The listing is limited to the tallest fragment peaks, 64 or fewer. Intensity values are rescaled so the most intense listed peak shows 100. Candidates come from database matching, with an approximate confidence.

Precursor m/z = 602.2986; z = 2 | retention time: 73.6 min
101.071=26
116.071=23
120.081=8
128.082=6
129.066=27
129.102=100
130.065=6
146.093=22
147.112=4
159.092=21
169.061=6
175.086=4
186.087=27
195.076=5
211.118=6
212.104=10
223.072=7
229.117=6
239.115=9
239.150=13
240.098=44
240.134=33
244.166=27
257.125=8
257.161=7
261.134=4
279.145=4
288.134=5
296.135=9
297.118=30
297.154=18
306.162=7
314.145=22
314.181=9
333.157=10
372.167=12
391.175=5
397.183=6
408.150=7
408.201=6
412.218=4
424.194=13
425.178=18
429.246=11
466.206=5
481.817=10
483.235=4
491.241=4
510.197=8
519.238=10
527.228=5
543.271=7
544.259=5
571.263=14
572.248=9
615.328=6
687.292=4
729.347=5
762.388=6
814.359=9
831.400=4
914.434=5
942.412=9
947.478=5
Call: QQGQFWGQKP
How sure: near certain
Modified residues: none; Formula: C55H78N16O15; Calculated mass: 1202.5833 Da; Precursor error: -0.5 ppm; Explained intensity: 52%; Protein match: Heterogeneous nuclear ribonucleoprotein U (HNRNPU, Q00839)
Assigned peaks: 101.07 [a1], 116.07 [y1], 120.08 [imm. F], 159.09 [imm. W], 186.09 [QG internal], 239.12 [b2-H2O], 240.10 [b2-NH3], 244.17 [y2], 257.13 [b2], 257.16 [QK internal], 296.14 [b3-H2O], 297.12 [b3-NH3], 314.15 [b3], 314.18 [GQK internal], 333.16 [GQF internal], 372.17 [WGQ internal], 391.18 [FWG internal], 412.22 [y4-NH3], 424.19 [b4-H2O], 425.18 [b4-NH3], 429.25 [y4], 519.24 [GQFW internal], 571.26 [b5-H2O], 572.25 [b5-NH3], 615.33 [y5], 762.39 [y6], 814.36 [b7-H2O], 942.41 [b8-H2O], 947.48 [y8]

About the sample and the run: Taxon: Homo sapiens. The sample: material: peripheral blood mononuclear cells; clinical group: acute myeloid leukemia; extract: HLA-bound peptides (immunoprecipitation). No protease was added before measurement. Note that fragmentation was by HCD.